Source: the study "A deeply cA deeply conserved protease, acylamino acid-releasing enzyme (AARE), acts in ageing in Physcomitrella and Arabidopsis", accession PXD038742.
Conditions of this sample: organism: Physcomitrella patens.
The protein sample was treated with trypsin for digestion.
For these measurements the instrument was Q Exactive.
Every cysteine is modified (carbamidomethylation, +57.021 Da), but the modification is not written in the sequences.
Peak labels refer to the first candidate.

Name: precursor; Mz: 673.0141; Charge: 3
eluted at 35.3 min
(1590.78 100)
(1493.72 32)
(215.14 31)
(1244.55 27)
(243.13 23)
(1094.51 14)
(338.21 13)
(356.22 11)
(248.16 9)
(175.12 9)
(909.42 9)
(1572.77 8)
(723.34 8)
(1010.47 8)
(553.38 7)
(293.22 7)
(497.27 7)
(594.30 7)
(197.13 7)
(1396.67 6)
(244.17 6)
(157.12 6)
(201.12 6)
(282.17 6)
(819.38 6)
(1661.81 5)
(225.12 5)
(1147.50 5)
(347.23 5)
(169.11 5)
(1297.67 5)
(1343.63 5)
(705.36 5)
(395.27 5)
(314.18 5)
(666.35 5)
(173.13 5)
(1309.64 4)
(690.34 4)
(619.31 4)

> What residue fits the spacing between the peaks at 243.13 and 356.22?
Difference 113.09, in line with leucine or isoleucine (L/I) (residue mass 113.08).

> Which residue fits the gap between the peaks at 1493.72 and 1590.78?
The distance between the peaks is 97.06, which fits the residue mass of proline (P), 97.05.

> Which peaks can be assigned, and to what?
int VT-CO at 173.13, int VT at 201.12, a2 at 215.14, b2-H2O at 225.12, b2 at 243.13, y2 at 248.16, b3-H2O at 338.21, y3 at 347.23, b3 at 356.22, int ILAP at 395.27, int PPSSK at 497.27, y6 at 666.35, y12 at 1094.51, y14 at 1309.64, y15 at 1396.67, y16 at 1493.72, y17-H2O at 1572.77, y17 at 1590.78, y18 at 1661.81

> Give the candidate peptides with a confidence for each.
EILAPPSSKGGGAGEGFDVTK, probability 0.99

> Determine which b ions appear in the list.
b2 and b3.

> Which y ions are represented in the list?
y2, y3, y6, y12, y14, y15, y16, y17 and y18.